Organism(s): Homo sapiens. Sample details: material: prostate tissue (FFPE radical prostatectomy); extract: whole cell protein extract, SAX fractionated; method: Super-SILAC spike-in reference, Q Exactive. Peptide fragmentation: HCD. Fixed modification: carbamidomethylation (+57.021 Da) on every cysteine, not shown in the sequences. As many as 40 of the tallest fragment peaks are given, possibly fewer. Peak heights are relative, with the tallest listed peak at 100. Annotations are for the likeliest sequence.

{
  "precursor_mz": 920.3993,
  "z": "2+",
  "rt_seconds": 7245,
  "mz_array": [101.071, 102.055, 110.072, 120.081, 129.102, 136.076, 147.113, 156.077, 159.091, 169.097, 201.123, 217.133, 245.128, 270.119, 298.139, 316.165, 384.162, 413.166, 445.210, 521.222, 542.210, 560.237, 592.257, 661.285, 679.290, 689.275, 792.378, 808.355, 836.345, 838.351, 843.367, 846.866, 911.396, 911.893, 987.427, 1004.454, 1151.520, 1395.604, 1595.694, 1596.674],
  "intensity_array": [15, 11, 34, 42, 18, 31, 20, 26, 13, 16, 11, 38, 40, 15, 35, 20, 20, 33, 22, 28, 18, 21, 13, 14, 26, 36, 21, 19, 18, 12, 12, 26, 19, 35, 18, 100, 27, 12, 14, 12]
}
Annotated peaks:
156.077: y(1) +H
270.119: y(2) +N
384.162: y(3) +N
521.222: y(4) +H
592.257: y(5) +A
679.290: y(6) +S
792.378: y(7) +L
1004.454: y(9) +PD
1151.520: y(10) +F
1395.604: y(12) +DE
1595.694: y(14) +AE
846.866: y(15)^2+ +P
245.128: b(2) +FP
316.165: b(3) +A
445.210: b(4) +E
560.237: b(5) +D
689.275: b(6) +E
836.345: b(7) +F
661.285: y(6)-H2O
987.427: y(9)-NH3
838.351: y(15)-NH3^2+
217.133: a(2)
808.355: a(7)
911.396: precursor-H2O^2+
911.893: precursor-NH3^2+
169.097: int PA
201.123: int LS
298.139: int PAE
413.166: int PAED
542.210: int PAEDE
102.055: immonium E
110.072: immonium H
120.081: immonium F
Proposed sequence: FPAEDEFPDLSAHNNH
Chance of being right: 0.99
PTMs: none
Formula: C81H110N22O28
Intensity explained: 87%
Bond coverage: 14 of 15
Protein match: Creatine kinase B-type (CKB, P12277)
Residues: 14-29
Protein's organism: Homo sapiens
Neutral mass: 1838.784 Da
Residues whose order the peaks leave open: P8-D9